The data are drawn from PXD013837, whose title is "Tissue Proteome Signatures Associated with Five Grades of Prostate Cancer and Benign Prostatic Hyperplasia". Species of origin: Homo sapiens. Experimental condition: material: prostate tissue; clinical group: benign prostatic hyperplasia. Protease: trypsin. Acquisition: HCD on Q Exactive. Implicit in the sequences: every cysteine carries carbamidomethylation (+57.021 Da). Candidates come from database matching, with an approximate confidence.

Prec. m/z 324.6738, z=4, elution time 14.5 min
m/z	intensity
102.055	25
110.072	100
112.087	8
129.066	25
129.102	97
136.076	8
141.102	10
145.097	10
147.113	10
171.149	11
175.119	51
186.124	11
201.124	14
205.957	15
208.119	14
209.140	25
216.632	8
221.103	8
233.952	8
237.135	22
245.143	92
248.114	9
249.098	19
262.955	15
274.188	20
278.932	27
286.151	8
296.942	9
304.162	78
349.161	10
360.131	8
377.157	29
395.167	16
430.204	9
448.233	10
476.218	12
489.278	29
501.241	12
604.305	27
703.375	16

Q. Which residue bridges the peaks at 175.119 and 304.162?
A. The match is glutamate (E): gap 129.043, residue mass 129.043.

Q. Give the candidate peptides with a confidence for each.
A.
* VEQHVVDGKER (confidence 0.99)

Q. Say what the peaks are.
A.
imm(E)	102.055
imm(H)	110.072
imm(R-NH3)	112.087
y1	175.119
int(GK)	186.124
a2	201.124
y3-NH3 2+	208.119
int(HV-CO)	209.140
y3 2+	216.632
int(HV)	237.135
y4 2+	245.143
y2-H2O	286.151
y2	304.162
int(EQH-H2O)	377.157
int(EQH)	395.167
y4	489.278
y5	604.305
y6	703.375

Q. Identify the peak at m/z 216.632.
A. m/z 216.632 represents y3 2+, namely the last 3 residues (KER), charge 2+.

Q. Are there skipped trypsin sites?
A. It contains 1, located after K9.